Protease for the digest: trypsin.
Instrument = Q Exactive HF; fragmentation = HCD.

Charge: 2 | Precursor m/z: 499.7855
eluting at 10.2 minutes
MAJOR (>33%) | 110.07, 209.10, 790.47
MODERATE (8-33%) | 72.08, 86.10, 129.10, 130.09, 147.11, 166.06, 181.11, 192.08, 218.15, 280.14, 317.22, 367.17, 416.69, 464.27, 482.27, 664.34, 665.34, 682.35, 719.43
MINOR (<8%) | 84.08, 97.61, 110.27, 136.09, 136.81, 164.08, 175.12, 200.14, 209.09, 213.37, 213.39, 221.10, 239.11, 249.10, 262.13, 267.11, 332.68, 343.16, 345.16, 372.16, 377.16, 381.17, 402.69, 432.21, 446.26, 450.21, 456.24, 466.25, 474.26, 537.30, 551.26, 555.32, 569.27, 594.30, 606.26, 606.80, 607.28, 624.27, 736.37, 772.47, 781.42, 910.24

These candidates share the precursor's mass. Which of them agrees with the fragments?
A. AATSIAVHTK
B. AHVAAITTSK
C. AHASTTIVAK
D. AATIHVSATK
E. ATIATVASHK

The answer is C.

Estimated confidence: 99%
Fragment annotation: 209.10: b2, 110.07: imm. H, 790.47: y8, 181.11: a2, 464.27: y9²⁺, 218.15: y2, 280.14: b3, 147.11: y1, 72.08: imm. V, 129.10: y1-H2O, 719.43: y7, 317.22: y3, 130.09: y1-NH3, 367.17: b4, 682.35: b7, 86.10: imm. L/I, 664.34: b7-H2O, 84.08: imm. K-NH3, 200.14: y2-H2O, 569.27: b6, 781.42: b8, 551.26: b6-H2O, 262.13: b3-H2O, 450.21: b5-H2O, 332.68: b7-H2O²⁺